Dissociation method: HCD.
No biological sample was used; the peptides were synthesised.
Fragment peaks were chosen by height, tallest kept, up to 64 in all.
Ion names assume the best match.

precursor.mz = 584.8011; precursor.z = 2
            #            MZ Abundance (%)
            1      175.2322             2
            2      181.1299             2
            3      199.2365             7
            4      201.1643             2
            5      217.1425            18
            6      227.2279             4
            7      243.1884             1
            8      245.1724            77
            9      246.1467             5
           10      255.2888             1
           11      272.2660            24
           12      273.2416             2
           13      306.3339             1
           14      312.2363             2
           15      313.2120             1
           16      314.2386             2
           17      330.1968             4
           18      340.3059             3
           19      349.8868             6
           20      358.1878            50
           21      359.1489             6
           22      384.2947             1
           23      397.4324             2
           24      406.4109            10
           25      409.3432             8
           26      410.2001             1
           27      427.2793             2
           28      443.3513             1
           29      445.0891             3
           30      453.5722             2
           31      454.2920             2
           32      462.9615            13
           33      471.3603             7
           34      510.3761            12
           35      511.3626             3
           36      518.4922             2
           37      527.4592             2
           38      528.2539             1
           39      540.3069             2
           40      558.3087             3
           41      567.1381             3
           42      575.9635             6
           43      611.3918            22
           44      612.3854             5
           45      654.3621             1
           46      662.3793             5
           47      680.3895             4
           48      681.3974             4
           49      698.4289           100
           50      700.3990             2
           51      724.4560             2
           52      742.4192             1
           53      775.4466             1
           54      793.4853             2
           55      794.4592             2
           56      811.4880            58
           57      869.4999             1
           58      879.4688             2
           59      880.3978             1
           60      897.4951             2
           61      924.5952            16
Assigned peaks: -
Putative IDs:
1. DELLSTTHPR | 60%
Precursor neutral mass: 1167.588 Da